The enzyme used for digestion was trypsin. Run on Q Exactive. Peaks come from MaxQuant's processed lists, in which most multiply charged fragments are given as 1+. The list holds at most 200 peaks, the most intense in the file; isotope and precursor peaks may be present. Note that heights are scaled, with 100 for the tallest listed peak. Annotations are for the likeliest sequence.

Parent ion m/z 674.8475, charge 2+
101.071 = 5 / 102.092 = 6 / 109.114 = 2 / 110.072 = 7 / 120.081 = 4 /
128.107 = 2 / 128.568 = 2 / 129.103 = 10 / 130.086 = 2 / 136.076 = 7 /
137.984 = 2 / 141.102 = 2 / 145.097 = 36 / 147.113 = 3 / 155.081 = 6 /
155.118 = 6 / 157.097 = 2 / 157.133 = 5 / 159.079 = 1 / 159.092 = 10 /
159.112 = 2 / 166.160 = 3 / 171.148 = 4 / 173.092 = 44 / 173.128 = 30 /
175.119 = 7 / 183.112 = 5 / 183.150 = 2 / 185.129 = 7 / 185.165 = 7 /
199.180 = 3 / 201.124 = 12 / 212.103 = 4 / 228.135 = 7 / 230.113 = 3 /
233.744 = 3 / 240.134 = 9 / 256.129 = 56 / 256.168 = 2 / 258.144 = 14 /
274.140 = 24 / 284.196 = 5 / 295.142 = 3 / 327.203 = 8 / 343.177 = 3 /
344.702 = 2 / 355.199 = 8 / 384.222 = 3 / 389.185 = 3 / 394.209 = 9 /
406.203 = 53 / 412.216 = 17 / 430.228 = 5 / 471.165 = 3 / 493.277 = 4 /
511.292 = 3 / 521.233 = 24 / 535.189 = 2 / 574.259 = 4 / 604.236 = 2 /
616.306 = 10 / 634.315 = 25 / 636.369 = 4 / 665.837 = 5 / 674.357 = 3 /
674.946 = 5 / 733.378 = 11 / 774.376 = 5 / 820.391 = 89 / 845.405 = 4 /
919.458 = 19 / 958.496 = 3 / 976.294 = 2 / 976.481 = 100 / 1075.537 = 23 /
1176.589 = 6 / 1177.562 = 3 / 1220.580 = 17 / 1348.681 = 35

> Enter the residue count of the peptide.
A total of 13 residues.

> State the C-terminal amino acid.
Arginine [R].

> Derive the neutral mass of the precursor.
It comes to 1347.680 Da, via (m/z − 1.00728) × 2.

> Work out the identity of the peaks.
175.119 -> y1 +R | 406.203 -> y4 +SGS | 521.233 -> y5 +D | 634.315 -> y6 +I | 820.391 -> y7 +W | 919.458 -> y8 +V | 976.481 -> y9 +G | 1075.537 -> y10 +V | 1176.589 -> y11 +T | 173.092 -> b2 +TA | 274.140 -> b3 +T | 430.228 -> b5 +VG | 616.306 -> y6-H2O | 155.081 -> b2-H2O | 256.129 -> b3-H2O | 355.199 -> b4-H2O | 412.216 -> b5-H2O | 511.292 -> b6-H2O | 145.097 -> a2 | 665.837 -> prec-H2O++ | 1348.681 -> prec | 129.103 -> internal VG-CO | 157.097 -> internal VG | 173.128 -> internal TV-CO | 183.112 -> internal TV-H2O | 201.124 -> internal TV | 240.134 -> internal TVG-H2O | 258.144 -> internal TVG | 343.177 -> internal GVW | 159.092 -> immonium W

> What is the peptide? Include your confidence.
TATVGVWIDSGSR (almost certain)

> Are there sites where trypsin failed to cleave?
Zero.